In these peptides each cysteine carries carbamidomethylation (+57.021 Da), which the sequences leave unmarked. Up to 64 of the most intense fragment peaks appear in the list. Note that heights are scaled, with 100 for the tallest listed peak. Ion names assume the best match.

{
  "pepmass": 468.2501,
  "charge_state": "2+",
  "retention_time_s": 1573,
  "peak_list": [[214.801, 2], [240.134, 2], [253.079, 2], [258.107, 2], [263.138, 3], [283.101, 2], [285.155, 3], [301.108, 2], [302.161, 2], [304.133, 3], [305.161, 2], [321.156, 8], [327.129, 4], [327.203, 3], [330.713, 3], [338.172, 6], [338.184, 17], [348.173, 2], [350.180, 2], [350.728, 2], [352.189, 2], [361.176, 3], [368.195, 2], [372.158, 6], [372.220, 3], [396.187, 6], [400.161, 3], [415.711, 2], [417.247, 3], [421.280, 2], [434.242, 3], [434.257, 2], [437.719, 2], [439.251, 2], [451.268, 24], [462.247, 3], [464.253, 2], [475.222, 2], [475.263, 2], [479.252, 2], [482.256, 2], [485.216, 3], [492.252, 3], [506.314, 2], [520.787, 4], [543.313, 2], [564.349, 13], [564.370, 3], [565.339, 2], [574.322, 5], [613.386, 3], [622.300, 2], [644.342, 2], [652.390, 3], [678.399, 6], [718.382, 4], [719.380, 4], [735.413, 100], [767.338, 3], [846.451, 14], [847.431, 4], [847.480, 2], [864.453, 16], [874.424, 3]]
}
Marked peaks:
- 338.184: y2 +YR
- 451.268: y3 +I
- 564.349: y4 +L
- 678.399: y5 +N
- 735.413: y6 +G
- 864.453: y7 +E
- 258.107: b3 +AEG
- 372.158: b4 +N
- 321.156: y2-NH3
- 434.242: y3-NH3
- 718.382: y6-NH3
- 846.451: y7-H2O
- 847.431: y7-NH3
- 285.155: int(GNL)
Best match: AEGNLIYR (firm, 99%)
Molecular formula: C41H66N12O13
Precursor mass error: -1.7 ppm
Matched intensity: 62%
Cleavages seen: 6 of 7
Source protein: Succinyl-CoA:3-ketoacid-coenzyme A transferase subunit A (CCNA_00206, A0A0H3C5D7)
Neutral mass: 934.486 Da

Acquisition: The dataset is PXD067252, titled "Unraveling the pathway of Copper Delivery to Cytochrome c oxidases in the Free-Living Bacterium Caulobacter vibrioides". The analysed material came from Caulobacter vibrioides NA1000. Sample details: strain: NA1000; material: whole cells. Peptides were produced with trypsin as the protease. The instrument in this experiment was timsTOF Pro.